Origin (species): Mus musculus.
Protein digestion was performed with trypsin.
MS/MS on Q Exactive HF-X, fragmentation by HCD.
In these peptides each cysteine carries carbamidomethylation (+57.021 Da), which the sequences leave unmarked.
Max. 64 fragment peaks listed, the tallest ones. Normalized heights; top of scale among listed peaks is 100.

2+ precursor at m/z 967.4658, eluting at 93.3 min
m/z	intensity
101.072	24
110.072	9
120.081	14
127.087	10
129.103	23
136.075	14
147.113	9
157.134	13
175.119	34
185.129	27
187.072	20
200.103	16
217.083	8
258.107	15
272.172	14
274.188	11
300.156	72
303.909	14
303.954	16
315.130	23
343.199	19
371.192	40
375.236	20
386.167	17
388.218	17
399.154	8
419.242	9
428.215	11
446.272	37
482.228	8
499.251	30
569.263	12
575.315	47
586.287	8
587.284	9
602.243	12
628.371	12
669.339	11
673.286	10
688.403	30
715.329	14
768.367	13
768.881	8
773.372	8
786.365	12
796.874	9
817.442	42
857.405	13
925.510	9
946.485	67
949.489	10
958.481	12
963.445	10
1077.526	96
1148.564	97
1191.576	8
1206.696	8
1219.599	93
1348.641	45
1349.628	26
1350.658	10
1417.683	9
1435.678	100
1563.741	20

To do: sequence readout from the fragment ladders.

With a charge of 2+, the precursor at m/z 967.4658 amounts to 1932.917 Da as a neutral molecule.

y-ion ladder, read starting at the C-terminus, from H2O plus a proton (19.018):
y1 175.119: +156.101 = R
y2 274.188: +99.069 = V
y3 375.236: +101.048 = T
y4 446.272: +71.036 = A
y5 575.315: +129.043 = E
y6 688.403: +113.088 = L/I
y7 817.442: +129.039 = E
y8 946.485: +129.043 = E
y9 1077.526: +131.041 = M
y10 1148.564: +71.038 = A
y11 1219.599: +71.035 = A
y12 1348.641: +129.042 = E
y13 1435.678: +87.037 = S
y14 1563.741: +128.063 = Q
Gap between the last y ion and the whole peptide (MH+): 370.18 = a stretch that the mass alone does not identify

b series, N-terminal residue first, counted from a proton (1.007):
b2 185.129: +184.122 = a gap that could be A + L/I
b3 300.156: +115.027 = D
b4 371.192: +71.036 = A
b5 499.251: +128.059 = Q
b6 586.287: +87.036 = S
b7 715.329: +129.042 = E
b8 786.365: +71.036 = A
b9 857.405: +71.040 = A

From these steps alone: <184.122>DAQSEAAMEELEATVR. Read L as L or I.

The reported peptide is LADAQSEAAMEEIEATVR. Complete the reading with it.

The gap of 184.122 is LA, calculated 184.121.
Whole peptide: calculated 1932.910 Da, measured 1932.917.

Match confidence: 99%
Peak annotations: 101.072 = Imm-Q, 157.134 = a2, 175.119 = y1, 185.129 = b2, 187.072 = internal AD, 200.103 = internal AQ, 217.083 = internal SE, 258.107 = internal ADA, 274.188 = y2, 300.156 = b3, 315.130 = internal DAQ, 343.199 = a4, 371.192 = b4, 375.236 = y3, 386.167 = internal ADAQ, 446.272 = y4, 482.228 = b5-NH3, 499.251 = b5, 569.263 = b6-NH3, 575.315 = y5, 586.287 = b6, 688.403 = y6, 715.329 = b7, 773.372 = y14-H2O++, 786.365 = b8, 817.442 = y7, 857.405 = b9, 946.485 = y8, 1077.526 = y9, 1148.564 = y10, 1219.599 = y11, 1348.641 = y12, 1435.678 = y13, 1563.741 = y14